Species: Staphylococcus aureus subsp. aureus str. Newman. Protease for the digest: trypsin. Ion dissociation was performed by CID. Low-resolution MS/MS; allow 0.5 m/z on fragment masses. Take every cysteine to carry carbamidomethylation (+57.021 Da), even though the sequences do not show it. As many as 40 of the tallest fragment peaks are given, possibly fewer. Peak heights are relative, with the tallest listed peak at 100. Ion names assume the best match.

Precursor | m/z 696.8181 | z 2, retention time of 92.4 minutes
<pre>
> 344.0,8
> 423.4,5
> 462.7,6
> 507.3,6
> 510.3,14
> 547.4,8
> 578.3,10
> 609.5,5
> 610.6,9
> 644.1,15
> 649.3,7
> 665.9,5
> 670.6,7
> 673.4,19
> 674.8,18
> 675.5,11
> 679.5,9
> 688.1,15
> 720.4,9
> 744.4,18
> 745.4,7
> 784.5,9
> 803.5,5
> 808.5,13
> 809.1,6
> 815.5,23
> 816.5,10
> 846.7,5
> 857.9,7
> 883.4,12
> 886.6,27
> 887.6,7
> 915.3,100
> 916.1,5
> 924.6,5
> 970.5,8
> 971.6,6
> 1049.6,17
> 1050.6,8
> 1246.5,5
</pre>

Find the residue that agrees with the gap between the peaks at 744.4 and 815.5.
Here the gap is 71.1, a match for alanine (A) with its residue mass of 71.0.

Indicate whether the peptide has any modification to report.
The answer is no.

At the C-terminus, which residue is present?
Lysine, K.

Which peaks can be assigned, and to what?
mz,ion
423.4,y3
510.3,y4
673.4,y5
744.4,y6
815.5,y7
886.6,y8
1049.6,y9
507.3,b4
578.3,b5
649.3,b6
720.4,b7
883.4,b8
970.5,b9
1246.5,b11
688.1,precursor-H2O^2
745.4,y6 13C
816.5,y7 13C
887.6,y8 13C
971.6,b9 13C
1050.6,y9 13C

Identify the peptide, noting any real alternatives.
- DDIYAAAYSFEK (almost certain, 99%)

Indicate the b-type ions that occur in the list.
b4, b5, b6, b7, b8, b9 and b11.

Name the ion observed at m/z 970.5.
The ion b9 accounts for m/z 970.5: the first 9 residues (DDIYAAAYS), charge 1+.

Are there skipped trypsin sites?
The peptide contains none.

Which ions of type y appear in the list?
y3, y4, y5, y6, y7, y8 and y9.